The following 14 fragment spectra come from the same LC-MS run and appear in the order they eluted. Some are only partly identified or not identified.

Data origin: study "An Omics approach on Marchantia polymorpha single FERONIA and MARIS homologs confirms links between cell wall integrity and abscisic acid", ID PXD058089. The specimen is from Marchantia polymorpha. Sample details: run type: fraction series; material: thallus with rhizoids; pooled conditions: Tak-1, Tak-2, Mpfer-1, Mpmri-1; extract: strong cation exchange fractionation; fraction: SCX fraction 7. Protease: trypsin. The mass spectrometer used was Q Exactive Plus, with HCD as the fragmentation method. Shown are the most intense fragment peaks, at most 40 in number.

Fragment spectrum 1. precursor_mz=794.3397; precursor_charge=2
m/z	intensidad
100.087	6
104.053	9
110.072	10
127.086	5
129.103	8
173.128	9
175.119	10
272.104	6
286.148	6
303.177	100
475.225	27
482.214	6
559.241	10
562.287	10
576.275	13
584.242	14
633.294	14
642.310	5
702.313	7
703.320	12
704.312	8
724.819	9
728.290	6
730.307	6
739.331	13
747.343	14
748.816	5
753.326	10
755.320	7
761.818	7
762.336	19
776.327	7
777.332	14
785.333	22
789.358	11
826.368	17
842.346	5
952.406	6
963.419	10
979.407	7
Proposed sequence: GTM[Dioxidation]TTTHSYTGDQR (confidence 0.55); other (confidence 0.45)
Peaks accounted for: [(104.05, "imm. M"), (110.07, "imm. H"), (175.12, "y1"), (286.15, "y2-NH3"), (303.18, "y2"), (475.23, "y4"), (482.21, "y8 2+"), (559.24, "y5-NH3"), (576.28, "y5"), (739.33, "y6"), (785.33, "prec-H2O 2+"), (826.37, "y7"), (963.42, "y8")]

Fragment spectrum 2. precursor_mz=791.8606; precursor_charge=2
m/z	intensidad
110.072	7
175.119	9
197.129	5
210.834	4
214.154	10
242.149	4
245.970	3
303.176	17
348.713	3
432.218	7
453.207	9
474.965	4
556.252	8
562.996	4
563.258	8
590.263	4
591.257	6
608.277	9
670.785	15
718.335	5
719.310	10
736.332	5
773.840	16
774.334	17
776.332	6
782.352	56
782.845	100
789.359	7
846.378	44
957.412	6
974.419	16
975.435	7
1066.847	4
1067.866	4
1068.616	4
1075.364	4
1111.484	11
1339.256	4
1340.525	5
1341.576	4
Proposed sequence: QINDHQGPMEEQR isolated at M+1 (confidence 0.99)
Backbone bonds with an ion: 8 of 12; Residues the ladder does not order: Q1-I2, N3-D4, P8-E10
Peaks accounted for: [(110.07, "imm. H"), (175.12, "y1"), (214.15, "a2"), (242.15, "b2"), (303.18, "y2"), (432.22, "y3"), (453.21, "b4-H2O"), (556.25, "y9 2+"), (590.26, "b5-H2O"), (591.26, "b5-NH3"), (608.28, "b5"), (670.79, "y11 2+"), (718.34, "b6-H2O"), (719.31, "b6-NH3"), (736.33, "b6"), (776.33, "b7-NH3"), (782.35, "prec-H2O 2+"), (782.85, "prec-NH3 2+"), (789.36, "y6"), (846.38, "y7"), (957.41, "y8-NH3"), (974.42, "y8"), (1111.48, "y9")]

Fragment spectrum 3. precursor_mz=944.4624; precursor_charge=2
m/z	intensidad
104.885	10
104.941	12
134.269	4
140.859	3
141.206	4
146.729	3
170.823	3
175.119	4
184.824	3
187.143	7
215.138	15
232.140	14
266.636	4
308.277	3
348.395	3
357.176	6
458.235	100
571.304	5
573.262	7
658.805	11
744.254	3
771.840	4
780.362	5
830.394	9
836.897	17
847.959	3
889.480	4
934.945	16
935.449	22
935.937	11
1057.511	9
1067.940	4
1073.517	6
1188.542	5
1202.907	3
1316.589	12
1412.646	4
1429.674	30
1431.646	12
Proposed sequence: TLLQDGADKDEKDPEGR isolated at M+1 (confidence 0.99)
Backbone bonds with an ion: 11 of 16; Residues the ladder does not order: T1-L2, G6-A7, K9-D10, E11-K12, P14-E15
Peaks accounted for: [(175.12, "y1"), (187.14, "a2"), (215.14, "b2"), (232.14, "y2"), (357.18, "int(LQD)"), (458.24, "y4"), (571.30, "b5"), (573.26, "y5"), (658.81, "y12 2+"), (771.84, "y14-NH3 2+"), (780.36, "y14 2+"), (830.39, "y7"), (836.90, "y15 2+"), (934.95, "prec-H2O 2+"), (935.45, "prec-NH3 2+"), (1057.51, "b10"), (1073.52, "y9"), (1188.54, "y10"), (1316.59, "y12"), (1412.65, "b13-NH3"), (1429.67, "b13"), (1431.65, "y13")]

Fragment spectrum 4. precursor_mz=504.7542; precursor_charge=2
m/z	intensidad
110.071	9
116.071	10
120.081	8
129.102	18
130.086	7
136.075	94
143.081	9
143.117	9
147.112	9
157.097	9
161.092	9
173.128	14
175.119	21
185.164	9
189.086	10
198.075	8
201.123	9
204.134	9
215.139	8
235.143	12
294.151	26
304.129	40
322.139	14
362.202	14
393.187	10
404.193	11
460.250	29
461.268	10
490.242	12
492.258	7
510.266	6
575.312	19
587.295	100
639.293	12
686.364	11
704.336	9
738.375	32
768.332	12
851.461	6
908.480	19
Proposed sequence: ASYVPPSMR isolated at M+1 (confidence 0.99)
Backbone bonds with an ion: 5 of 8; Residues the ladder does not order: A1-Y3, S7-M8
Peaks accounted for: [(136.08, "imm. Y"), (175.12, "y1"), (294.15, "y5 2+"), (304.13, "b3-H2O"), (322.14, "b3"), (393.19, "y3"), (490.24, "y4"), (587.30, "y5"), (686.36, "y6")]

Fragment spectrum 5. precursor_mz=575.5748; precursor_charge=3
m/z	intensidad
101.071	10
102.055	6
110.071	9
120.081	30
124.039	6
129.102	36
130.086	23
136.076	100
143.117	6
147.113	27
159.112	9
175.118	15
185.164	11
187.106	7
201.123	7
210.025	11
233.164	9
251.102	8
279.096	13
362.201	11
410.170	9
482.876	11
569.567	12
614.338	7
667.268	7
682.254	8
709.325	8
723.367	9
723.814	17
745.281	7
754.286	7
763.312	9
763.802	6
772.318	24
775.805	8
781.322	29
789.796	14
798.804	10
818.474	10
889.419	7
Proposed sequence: YDLNFKEEGNDGSAK + a calcium ion in place of two protons (+37.947 Da) (site open) (confidence 0.40); other (confidence 0.60)
Peaks accounted for: [(102.06, "imm. E"), (120.08, "imm. F"), (129.10, "y1-H2O"), (130.09, "y1-NH3"), (136.08, "imm. Y"), (147.11, "y1"), (201.12, "y2-NH3"), (251.10, "a2"), (279.10, "b2"), (362.20, "y4"), (482.88, "y13 3+"), (569.57, "prec-H2O 3+"), (667.27, "y12 2+"), (682.25, "b11 2+"), (723.81, "y13 2+"), (745.28, "b13-H2O 2+"), (754.29, "b13 2+"), (772.32, "y14-H2O 2+"), (781.32, "y14 2+"), (789.80, "b14 2+")]

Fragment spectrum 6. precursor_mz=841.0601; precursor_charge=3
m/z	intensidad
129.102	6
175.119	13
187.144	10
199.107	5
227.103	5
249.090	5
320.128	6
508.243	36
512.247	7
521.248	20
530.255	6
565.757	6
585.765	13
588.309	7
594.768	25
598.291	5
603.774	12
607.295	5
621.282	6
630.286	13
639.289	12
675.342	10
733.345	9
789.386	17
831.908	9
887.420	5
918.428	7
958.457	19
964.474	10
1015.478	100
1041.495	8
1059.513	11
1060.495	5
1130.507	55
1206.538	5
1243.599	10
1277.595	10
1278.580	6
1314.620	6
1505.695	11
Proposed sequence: ENLRGESTATM[Oxidation]AIDPENSGENIR isolated at M+1 (confidence 0.99)
Backbone bonds with an ion: 12 of 22; Residues the ladder does not order: E1-T8, G19-I22
Peaks accounted for: [(175.12, "y1"), (199.11, "int(PE-CO)"), (227.10, "int(PE)"), (249.09, "int(TM[Oxidation])"), (320.13, "int(ATM[Oxidation])"), (508.24, "y9 2+"), (521.25, "b10-H2O 2+"), (530.26, "b10 2+"), (565.76, "y10 2+"), (588.31, "y5"), (594.77, "b11-H2O 2+"), (603.77, "b11 2+"), (630.29, "b12-H2O 2+"), (639.29, "b12 2+"), (675.34, "y6"), (789.39, "y7"), (887.42, "b8"), (918.43, "y8"), (958.46, "b9"), (1015.48, "y9"), (1041.50, "b10-H2O"), (1059.51, "b10"), (1130.51, "y10"), (1206.54, "b11"), (1243.60, "y11"), (1314.62, "y12"), (1505.70, "b14")]

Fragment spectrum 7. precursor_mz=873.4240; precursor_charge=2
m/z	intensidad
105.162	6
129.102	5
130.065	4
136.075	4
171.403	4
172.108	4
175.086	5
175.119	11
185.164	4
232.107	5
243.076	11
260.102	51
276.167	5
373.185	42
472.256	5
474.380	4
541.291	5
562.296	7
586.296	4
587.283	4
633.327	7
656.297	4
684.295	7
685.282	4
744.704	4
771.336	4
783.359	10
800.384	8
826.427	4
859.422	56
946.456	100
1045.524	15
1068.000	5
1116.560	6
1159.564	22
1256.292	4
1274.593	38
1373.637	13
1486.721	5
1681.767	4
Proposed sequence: GW[Oxidation]LVDNVSPEASAQTR (confidence 0.75); other (confidence 0.25)
Peaks accounted for: [(175.12, "y1"), (232.11, "a2"), (260.10, "b2"), (276.17, "y2"), (373.19, "b3"), (472.26, "b4"), (562.30, "y5"), (587.28, "b5"), (633.33, "y6"), (684.30, "b6-NH3"), (783.36, "b7-NH3"), (800.38, "b7"), (859.42, "y8"), (946.46, "y9"), (1045.52, "y10"), (1159.56, "y11"), (1274.59, "y12")]

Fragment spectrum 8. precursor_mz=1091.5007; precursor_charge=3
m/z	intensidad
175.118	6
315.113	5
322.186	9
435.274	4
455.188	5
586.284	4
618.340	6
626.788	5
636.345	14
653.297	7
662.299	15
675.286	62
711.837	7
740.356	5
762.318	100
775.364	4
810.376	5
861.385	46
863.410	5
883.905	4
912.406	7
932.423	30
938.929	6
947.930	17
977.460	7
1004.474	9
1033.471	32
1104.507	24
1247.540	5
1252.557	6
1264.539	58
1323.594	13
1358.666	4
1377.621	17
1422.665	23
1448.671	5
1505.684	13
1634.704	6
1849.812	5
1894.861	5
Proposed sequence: LAHISNPEDM[Oxidation]QAVGSAEGAIC[Carbamidomethyl]ATAVSPC[Carbamidomethyl]NER isolated at M+1 (confidence 0.99)
Backbone bonds with an ion: 18 of 30; Residues the ladder does not order: L1-H3, S5-N6, P7-D9, M10-Q11, G14-E17, P27-E30
Peaks accounted for: [(175.12, "y1"), (322.19, "b3"), (435.27, "b4"), (618.34, "b6-H2O"), (626.79, "b11 2+"), (636.35, "b6"), (653.30, "b12-H2O 2+"), (662.30, "b12 2+"), (675.29, "y5"), (711.84, "b13 2+"), (762.32, "y6"), (810.38, "b16-H2O 2+"), (861.39, "y7"), (883.91, "b17 2+"), (912.41, "b18 2+"), (932.42, "y8"), (938.93, "b19-H2O 2+"), (947.93, "b19 2+"), (977.46, "b9"), (1004.47, "b20 2+"), (1033.47, "y9"), (1104.51, "y10"), (1252.56, "b11"), (1264.54, "y11"), (1323.59, "b12"), (1358.67, "b13-CH4SO"), (1377.62, "y12"), (1422.67, "b13"), (1448.67, "y13"), (1505.68, "y14"), (1849.81, "y18"), (1894.86, "b19")]

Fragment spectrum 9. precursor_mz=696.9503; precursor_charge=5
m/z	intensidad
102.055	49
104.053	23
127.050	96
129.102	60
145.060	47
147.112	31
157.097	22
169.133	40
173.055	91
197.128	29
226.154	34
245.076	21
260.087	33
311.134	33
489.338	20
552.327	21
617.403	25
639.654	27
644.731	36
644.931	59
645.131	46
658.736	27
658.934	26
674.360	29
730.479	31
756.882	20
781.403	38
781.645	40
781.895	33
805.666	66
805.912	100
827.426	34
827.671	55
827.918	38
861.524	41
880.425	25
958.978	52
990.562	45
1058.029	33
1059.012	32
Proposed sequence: GDSPVEAPKEEPKPTPEDDLDELEMLQTLKK isolated at M+2 (confidence 0.90)
Backbone bonds with an ion: 12 of 30; Residues the ladder does not order: G1-D2, P4-K13, P14-T15, P16-L20, D21-E22, T28-K30
Peaks accounted for: [(102.06, "imm. E"), (104.05, "imm. M"), (129.10, "y1-H2O"), (145.06, "a2"), (147.11, "y1"), (173.06, "b2"), (260.09, "b3"), (489.34, "y4"), (552.33, "y9 2+"), (617.40, "y5"), (639.65, "y16 3+"), (644.73, "y28 5+"), (644.93, "y28 5+ isotope"), (645.13, "y28 5+ 2nd isotope"), (674.36, "y11 2+"), (730.48, "y6"), (861.52, "y7"), (958.98, "y16 2+"), (990.56, "y8"), (1058.03, "y18 2+")]

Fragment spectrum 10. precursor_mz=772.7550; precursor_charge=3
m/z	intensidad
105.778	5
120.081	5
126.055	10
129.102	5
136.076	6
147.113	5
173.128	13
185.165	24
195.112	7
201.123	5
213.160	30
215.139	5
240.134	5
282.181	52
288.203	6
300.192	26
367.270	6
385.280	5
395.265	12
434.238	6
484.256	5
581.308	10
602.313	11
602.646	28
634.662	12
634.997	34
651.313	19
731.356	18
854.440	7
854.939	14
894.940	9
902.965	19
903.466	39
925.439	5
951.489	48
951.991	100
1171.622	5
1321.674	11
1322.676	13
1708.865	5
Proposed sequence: IVSIPPPAAFPISVGHPETEAGK isolated at M+2 (confidence 0.90)
Backbone bonds with an ion: 9 of 22; Residues the ladder does not order: I1-V2, P7-F10, P11-V14, G15-H16, P17-G22
Peaks accounted for: [(120.08, "imm. F"), (129.10, "y1-H2O"), (147.11, "y1"), (173.13, "int(SI-CO)"), (185.17, "a2"), (195.11, "int(PP)"), (201.12, "int(SI)"), (213.16, "b2"), (240.13, "int(PAA)"), (282.18, "b3-H2O"), (300.19, "b3"), (395.27, "b4-H2O"), (434.24, "int(PPPAA)"), (484.26, "int(PPAAF)"), (581.31, "int(PPPAAF)"), (731.36, "y7"), (854.44, "y17 2+"), (854.94, "y17 2+ isotope"), (902.97, "y18 2+"), (903.47, "y18 2+ isotope"), (925.44, "y9"), (951.49, "y19 2+"), (951.99, "y19 2+ isotope"), (1321.67, "y13"), (1322.68, "y13 isotope")]

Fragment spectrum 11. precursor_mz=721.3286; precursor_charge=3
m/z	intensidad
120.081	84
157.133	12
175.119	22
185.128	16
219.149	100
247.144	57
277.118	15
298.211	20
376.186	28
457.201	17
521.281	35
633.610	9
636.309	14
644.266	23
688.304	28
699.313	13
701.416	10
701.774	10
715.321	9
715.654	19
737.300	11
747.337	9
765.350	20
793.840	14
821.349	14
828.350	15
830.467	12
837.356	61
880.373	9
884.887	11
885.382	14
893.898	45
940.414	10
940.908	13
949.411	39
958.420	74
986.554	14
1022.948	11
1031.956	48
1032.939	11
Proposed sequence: VFEISLADLQQDEDQAFR and a calcium ion in place of two protons (+37.947 Da), position not fixed by the fragments (confidence 0.90)
Peaks accounted for: [(120.08, "imm. F"), (157.13, "int(LA-CO)"), (175.12, "y1"), (185.13, "int(LA)"), (219.15, "a2"), (247.14, "b2"), (277.12, "int(FE)"), (376.19, "b3"), (521.28, "y4"), (636.31, "y5"), (688.30, "y17 3+"), (701.77, "y11 2+"), (715.32, "prec-H2O 3+"), (715.65, "prec-NH3 3+"), (737.30, "y12 2+"), (747.34, "y6-H2O"), (765.35, "y6"), (793.84, "y13 2+"), (828.35, "y14-H2O 2+"), (837.36, "y14 2+"), (880.37, "y7"), (884.89, "y15-H2O 2+"), (885.38, "y15-NH3 2+"), (893.90, "y15 2+"), (949.41, "y16-H2O 2+"), (958.42, "y16 2+"), (1022.95, "y17-H2O 2+"), (1031.96, "y17 2+")]

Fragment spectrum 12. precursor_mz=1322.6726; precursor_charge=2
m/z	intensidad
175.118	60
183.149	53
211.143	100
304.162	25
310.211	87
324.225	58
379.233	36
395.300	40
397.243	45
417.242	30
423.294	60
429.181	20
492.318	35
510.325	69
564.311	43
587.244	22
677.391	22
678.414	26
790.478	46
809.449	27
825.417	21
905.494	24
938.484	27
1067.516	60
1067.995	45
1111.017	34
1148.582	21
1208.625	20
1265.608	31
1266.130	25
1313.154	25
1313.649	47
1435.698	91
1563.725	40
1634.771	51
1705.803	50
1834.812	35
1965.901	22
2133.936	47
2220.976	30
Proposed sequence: IPLVSPAMEAAQGTENEDLLFLER isolated at M+1 (confidence 0.99)
Backbone bonds with an ion: 18 of 23; Residues the ladder does not order: P6-A7, A11-Q12, G13-E15, N16-E17
Peaks accounted for: [(175.12, "y1"), (183.15, "a2"), (211.14, "b2"), (304.16, "y2"), (310.21, "int(PLV)"), (324.23, "b3"), (395.30, "a4"), (397.24, "int(PLVS)"), (417.24, "y3"), (423.29, "b4"), (492.32, "b5-H2O"), (510.33, "b5"), (564.31, "y4"), (677.39, "y5"), (678.41, "b7"), (790.48, "y6"), (809.45, "b8"), (905.49, "y7"), (938.48, "b9"), (1067.52, "y19 2+"), (1111.02, "y20 2+"), (1148.58, "y9"), (1208.63, "b12"), (1265.61, "y23 2+"), (1313.15, "prec-H2O 2+"), (1313.65, "prec-NH3 2+"), (1435.70, "y12"), (1634.77, "y14"), (1705.80, "y15"), (1965.90, "y17")]

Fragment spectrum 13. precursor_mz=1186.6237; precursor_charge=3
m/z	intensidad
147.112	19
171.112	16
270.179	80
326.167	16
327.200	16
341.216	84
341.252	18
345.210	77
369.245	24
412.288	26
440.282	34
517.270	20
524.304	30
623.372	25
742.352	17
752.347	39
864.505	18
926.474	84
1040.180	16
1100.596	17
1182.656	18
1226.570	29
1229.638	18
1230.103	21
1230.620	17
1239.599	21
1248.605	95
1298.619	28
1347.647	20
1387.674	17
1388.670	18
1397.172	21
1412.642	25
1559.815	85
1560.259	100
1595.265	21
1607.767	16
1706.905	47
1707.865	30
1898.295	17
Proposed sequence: VGLVAPIDVVVPPGNTGLDPSQTSFFQVLNIPTK plus a calcium ion in place of two protons (+37.947 Da), site not determined (confidence 0.40); other (confidence 0.60)
Peaks accounted for: [(147.11, "y1"), (270.18, "b3"), (326.17, "int(PID)"), (327.20, "y3-H2O"), (341.22, "int(QVL)"), (341.25, "a4"), (345.21, "y3"), (369.25, "b4"), (412.29, "a5"), (440.28, "b5"), (524.30, "int(PIDVV)"), (623.37, "int(PIDVVV)"), (864.51, "b9"), (1239.60, "y23-H2O 2+"), (1248.61, "y23 2+"), (1347.65, "y25 2+"), (1388.67, "y26-NH3 2+"), (1559.82, "y29 2+"), (1706.91, "y15")]

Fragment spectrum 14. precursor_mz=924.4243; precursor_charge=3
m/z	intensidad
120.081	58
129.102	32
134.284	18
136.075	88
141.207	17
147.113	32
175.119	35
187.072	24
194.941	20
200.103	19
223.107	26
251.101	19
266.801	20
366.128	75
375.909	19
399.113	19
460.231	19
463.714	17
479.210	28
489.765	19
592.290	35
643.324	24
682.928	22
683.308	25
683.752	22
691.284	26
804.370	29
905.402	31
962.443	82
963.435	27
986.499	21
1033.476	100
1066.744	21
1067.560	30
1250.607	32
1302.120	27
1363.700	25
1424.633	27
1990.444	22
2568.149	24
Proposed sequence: SYDIISAFQ[Deamidated]TYGEYVAGTLEEEER (confidence 0.75); SYDIISAFQTYGEYVAGTLEEEER isolated at M+1 (confidence 0.15)
Either deamidation, or the instrument picked a heavier isotope.
Peaks accounted for (first sequence): [(120.08, "imm. F"), (136.08, "imm. Y"), (175.12, "y1"), (187.07, "int(GE)"), (223.11, "a2"), (251.10, "b2"), (366.13, "b3"), (479.21, "b4"), (592.29, "b5"), (691.28, "y5"), (804.37, "y6"), (962.44, "y8"), (1033.48, "y9"), (1424.63, "y12")]